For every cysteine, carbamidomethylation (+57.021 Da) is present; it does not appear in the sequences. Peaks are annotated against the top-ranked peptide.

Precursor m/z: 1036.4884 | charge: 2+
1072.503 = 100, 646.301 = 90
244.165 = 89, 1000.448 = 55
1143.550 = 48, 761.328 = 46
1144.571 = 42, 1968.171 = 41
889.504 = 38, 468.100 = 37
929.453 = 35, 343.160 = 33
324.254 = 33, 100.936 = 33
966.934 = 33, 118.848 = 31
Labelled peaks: 244.17 is y2 +PK, 646.30 is y6, 761.33 is y7 +N[+0.9840], 1072.50 is y10 +PLT, 1143.55 is y11 +A, 343.16 is b3 +VNE, 1000.45 is b9
Best candidate: VNEEEKEAAPLTN[+0.9840]GESEPK
Conf.: 0.90
Chemical formula: C86H138N22O37 | Calculated monoisotopic mass: 2070.9593 Da | Precursor mass error: +1.4 ppm | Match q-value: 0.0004 | Order not fixed by the main ion series: V1-E3, E4-A8, P10-T12, G14-E17, P18-K19

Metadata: Proteolysis was carried out with trypsin. Instrument: Q Exactive, HCD.